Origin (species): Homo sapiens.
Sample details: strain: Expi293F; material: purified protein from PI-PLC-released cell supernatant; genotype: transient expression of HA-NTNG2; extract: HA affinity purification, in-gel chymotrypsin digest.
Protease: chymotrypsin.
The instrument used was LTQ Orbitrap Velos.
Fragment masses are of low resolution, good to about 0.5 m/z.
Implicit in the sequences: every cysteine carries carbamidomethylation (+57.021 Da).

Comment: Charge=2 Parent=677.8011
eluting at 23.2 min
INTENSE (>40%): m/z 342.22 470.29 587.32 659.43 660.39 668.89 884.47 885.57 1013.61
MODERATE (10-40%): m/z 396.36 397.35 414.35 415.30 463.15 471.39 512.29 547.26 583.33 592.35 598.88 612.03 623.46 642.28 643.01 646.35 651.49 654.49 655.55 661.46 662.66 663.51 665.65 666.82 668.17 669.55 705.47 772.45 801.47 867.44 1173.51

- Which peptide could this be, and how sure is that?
  SVGNIDDALQCY [almost certain]

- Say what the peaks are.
  y2 342.22
y3 470.29
y4 583.33
y5 654.49
y7 884.47
b5 471.39
b8 772.45
b9 885.57
b10 1013.61
b11 1173.51
y7-NH3 or b9-H2O 867.44
p-H2O^2 668.89

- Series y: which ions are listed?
  y2, y3, y4, y5 and y7.

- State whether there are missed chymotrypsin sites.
  1, C-terminal to L9.

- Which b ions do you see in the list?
  b5, b8, b9, b10 and b11.

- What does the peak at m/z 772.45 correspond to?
  The ion observed at m/z 772.45 is b8. It represents the first 8 residues (SVGNIDDA), charge 1+.